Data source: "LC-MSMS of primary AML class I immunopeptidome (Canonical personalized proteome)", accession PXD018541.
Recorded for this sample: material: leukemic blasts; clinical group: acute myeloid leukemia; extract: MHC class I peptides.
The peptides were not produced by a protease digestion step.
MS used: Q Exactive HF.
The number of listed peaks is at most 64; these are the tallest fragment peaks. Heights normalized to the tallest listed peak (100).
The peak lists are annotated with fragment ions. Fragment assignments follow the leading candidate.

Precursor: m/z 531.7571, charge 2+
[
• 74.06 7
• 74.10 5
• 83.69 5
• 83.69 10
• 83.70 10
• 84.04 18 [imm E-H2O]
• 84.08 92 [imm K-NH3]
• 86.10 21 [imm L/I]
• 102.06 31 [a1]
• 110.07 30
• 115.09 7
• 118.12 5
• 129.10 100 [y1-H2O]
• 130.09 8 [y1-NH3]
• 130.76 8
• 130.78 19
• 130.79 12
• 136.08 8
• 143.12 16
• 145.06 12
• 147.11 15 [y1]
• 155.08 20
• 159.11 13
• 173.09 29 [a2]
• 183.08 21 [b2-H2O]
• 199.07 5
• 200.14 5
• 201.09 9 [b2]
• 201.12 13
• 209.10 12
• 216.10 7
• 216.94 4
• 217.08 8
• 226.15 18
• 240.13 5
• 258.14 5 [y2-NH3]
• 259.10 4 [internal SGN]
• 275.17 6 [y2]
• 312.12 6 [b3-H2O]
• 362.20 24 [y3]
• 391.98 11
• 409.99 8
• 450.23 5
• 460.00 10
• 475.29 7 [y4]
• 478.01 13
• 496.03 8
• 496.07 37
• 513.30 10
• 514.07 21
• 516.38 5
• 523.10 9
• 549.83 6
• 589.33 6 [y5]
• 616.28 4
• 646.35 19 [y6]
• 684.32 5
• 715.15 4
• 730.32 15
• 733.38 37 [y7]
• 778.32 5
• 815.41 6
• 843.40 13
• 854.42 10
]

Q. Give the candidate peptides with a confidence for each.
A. EAESGNISQK [high, 99%]

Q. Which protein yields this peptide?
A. Pericentriolar material 1 protein (PCM1, Q15154), residues 1948 to 1957.